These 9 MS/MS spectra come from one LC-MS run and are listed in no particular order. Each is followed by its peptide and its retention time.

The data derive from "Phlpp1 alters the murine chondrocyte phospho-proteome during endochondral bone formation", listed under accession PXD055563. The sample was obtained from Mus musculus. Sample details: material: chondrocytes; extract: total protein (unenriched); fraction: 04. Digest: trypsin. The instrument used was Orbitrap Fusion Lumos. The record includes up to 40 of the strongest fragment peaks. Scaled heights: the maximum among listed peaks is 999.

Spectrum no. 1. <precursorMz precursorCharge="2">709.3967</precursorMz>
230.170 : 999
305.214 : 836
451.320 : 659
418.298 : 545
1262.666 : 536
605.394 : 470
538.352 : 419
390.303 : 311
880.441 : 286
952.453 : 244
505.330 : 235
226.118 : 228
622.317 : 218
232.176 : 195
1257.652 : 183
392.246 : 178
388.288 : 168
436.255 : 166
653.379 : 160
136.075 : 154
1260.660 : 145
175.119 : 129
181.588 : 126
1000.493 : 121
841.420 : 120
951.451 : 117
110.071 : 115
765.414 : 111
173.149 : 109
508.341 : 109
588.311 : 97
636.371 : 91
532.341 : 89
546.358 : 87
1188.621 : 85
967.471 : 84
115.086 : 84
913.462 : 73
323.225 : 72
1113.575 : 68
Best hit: (tmtpro)-LSMEDSK(tmtpro) 0.99
Peak assignments: intact tag (305.21), a1 (390.30), b1 (418.30), y1 (451.32), b2 (505.33), y2 (538.35), b3 (636.37), y3 (653.38), b4 (765.41), b5 (880.44), y5 (913.46), b6 (967.47), y6 (1000.49)
Retention time: 62.5 min

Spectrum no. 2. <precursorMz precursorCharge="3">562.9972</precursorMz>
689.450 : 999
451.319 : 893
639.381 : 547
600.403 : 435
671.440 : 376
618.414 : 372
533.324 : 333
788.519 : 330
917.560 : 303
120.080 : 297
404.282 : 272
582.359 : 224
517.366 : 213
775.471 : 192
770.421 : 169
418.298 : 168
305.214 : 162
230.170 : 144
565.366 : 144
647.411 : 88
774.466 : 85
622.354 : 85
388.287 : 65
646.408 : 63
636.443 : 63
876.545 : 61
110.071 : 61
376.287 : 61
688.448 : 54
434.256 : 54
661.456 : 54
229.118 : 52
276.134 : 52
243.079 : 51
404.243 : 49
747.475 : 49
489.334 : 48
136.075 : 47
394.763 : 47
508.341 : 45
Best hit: (tmtpro)-VLTAVEMGMK(tmtpro) 0.99
Peak assignments: internal VE (229.12), intact tag (305.21), a1 (376.29), b1 (404.28), y1 (451.32), b2 (517.37), y2 (582.36), b3-H2O (600.40), b3 (618.41), y3-NH3 (622.35), y3 (639.38), a4 (661.46), b4-H2O (671.44), b4 (689.45), y4 (770.42), b5 (788.52), b6 (917.56)
Retention time: 103.0 min

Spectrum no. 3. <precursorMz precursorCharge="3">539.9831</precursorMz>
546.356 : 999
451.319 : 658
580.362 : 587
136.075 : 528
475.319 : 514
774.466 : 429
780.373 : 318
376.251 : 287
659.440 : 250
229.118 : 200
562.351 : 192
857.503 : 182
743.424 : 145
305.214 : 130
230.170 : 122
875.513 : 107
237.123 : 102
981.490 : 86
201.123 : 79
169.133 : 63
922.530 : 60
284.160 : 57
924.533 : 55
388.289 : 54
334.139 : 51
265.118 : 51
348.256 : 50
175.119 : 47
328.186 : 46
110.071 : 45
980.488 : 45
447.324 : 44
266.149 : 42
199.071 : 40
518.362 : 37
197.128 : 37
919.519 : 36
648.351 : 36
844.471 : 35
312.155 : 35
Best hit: (tmtpro)-AVALDTYEK(tmtpro) 0.99
Peak assignments: immonium Y (136.08), internal LD-CO (201.12), internal LD (229.12), internal TY-CO (237.12), internal TY (265.12), intact tag (305.21), a1 (348.26), b1 (376.25), a2 (447.32), y1 (451.32), b2 (475.32), a3 (518.36), b3 (546.36), y2-H2O (562.35), y2 (580.36), b4 (659.44), y3 (743.42), b5 (774.47), y4 (844.47), b6-H2O (857.50), b6 (875.51)
Retention time: 73.6 min

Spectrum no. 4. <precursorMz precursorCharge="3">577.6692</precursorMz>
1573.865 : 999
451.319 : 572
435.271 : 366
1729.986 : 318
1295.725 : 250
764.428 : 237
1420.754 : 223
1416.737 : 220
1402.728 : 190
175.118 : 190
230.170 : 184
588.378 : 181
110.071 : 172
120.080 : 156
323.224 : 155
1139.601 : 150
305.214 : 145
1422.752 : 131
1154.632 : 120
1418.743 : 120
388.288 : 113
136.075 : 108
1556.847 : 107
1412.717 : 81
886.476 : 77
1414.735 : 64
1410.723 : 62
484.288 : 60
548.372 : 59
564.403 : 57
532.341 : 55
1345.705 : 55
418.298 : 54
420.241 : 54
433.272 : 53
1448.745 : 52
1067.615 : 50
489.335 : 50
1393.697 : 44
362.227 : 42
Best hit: (tmtpro)-DK(tmtpro)DTLDFIR 0.98
Peak assignments: immonium F (120.08), y1 (175.12), intact tag (305.21), b1 (420.24), y3 (435.27), b3++ (484.29), y6 (764.43)
Retention time: 79.4 min

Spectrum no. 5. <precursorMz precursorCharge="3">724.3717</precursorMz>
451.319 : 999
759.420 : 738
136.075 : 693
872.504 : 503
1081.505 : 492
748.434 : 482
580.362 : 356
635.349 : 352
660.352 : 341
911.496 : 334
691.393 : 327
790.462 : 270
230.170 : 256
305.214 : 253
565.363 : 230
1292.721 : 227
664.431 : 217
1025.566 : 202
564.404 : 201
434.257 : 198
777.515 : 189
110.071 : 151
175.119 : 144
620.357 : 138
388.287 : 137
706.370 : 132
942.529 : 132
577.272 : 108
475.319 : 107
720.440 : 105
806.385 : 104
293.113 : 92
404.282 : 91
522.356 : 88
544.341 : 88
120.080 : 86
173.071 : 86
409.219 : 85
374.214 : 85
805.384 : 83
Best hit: (tmtpro)-GLC(cam)LYYEDC(cam)IEK(tmtpro) 0.99
Peak assignments: immonium Y (136.08), intact tag (305.21), y1 (451.32), b2 (475.32), y2 (580.36), b3 (635.35), a4 (720.44), b4 (748.43), b5 (911.50)
Retention time: 95.0 min

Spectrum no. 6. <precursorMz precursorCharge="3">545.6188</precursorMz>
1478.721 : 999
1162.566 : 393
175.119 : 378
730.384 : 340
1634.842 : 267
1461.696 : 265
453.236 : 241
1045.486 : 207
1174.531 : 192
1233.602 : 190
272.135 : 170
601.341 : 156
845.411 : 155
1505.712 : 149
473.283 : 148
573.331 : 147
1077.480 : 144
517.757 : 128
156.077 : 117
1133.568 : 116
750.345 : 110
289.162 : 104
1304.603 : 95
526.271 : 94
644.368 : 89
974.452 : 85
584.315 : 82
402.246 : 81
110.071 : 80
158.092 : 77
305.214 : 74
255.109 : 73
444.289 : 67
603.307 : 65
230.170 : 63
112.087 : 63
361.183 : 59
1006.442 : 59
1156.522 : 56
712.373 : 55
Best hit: (tmtpro)-REAEDEQAINR 0.99
Peak assignments: immonium R-NH3 (112.09), y1-NH3 (158.09), y1 (175.12), y2-NH3 (272.14), y2 (289.16), intact tag (305.21), y3 (402.25), b5++ (453.24), y4 (473.28), b6++ (517.76), b2-NH3 (573.33), y5-NH3 (584.32), y5 (601.34), b3-NH3 (644.37), y6-H2O (712.37), y6 (730.38), y7 (845.41), y8 (974.45), y9 (1045.49), y10-H2O (1156.52), b7 (1162.57), y10 (1174.53), b8 (1233.60), parent (1634.84)
Retention time: 27.1 min

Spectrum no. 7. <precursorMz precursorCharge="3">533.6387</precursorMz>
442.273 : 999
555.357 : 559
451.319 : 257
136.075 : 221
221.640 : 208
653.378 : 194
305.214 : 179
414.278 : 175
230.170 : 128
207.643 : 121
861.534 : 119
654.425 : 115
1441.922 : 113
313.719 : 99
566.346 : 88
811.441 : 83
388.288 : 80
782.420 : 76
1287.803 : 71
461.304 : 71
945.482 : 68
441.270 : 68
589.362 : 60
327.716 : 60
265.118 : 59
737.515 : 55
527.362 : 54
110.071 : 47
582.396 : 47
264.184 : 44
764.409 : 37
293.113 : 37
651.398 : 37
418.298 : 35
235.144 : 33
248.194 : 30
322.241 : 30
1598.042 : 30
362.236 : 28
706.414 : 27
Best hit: (tmtpro)-HLVYESDK(tmtpro) 0.99
Peak assignments: immonium H (110.07), immonium Y (136.08), b1++ (221.64), internal YE-CO (265.12), internal YE (293.11), intact tag (305.21), b3++ (327.72), a1 (414.28), b1 (442.27), y1 (451.32), a2 (527.36), b2 (555.36), y2 (566.35), y3 (653.38), b3 (654.43), y4-H2O (764.41), y4 (782.42), y5 (945.48)
Retention time: 52.1 min

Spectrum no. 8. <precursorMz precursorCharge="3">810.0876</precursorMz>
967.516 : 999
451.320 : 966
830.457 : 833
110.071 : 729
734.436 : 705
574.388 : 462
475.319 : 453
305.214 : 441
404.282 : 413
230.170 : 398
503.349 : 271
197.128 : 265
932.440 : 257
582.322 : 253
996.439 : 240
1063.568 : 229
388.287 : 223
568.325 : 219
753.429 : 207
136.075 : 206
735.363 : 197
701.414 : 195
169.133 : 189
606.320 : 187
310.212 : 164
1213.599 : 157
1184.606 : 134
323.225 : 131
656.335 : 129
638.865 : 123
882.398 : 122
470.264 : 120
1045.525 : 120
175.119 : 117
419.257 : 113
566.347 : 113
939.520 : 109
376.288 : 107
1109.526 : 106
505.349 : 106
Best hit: (tmtpro)-WDEM(ox)NILATYHPADK(tmtpro) 0.99
Peak assignments: immonium H (110.07), immonium Y (136.08), intact tag (305.21), y1 (451.32), y2 (566.35), b2 (606.32), y4 (734.44), b3 (735.36), b4 (882.40), b5-CH4SO (932.44), b5 (996.44), b6-CH4SO (1045.53), b6 (1109.53)
Retention time: 88.7 min

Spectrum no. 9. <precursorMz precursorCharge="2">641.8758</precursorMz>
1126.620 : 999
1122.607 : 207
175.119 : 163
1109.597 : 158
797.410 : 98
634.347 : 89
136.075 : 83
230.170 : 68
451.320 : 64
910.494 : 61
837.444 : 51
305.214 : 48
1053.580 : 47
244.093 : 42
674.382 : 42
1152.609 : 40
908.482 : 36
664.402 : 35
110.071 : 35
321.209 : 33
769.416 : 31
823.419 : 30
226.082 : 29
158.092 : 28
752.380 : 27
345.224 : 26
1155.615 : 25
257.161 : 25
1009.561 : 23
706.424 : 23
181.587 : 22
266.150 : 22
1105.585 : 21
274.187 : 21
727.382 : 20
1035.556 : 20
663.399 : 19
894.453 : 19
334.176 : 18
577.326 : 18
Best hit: (tmtpro)-GSQGYLVVR 0.99
Peak assignments: immonium Y (136.08), y1-NH3 (158.09), y1 (175.12), y2-NH3 (257.16), y2 (274.19), intact tag (305.21), internal GYL (334.18), b3 (577.33), b4 (634.35), y6 (706.42), a5 (769.42), b5 (797.41), b6 (910.49), b7 (1009.56)
Retention time: 60.6 min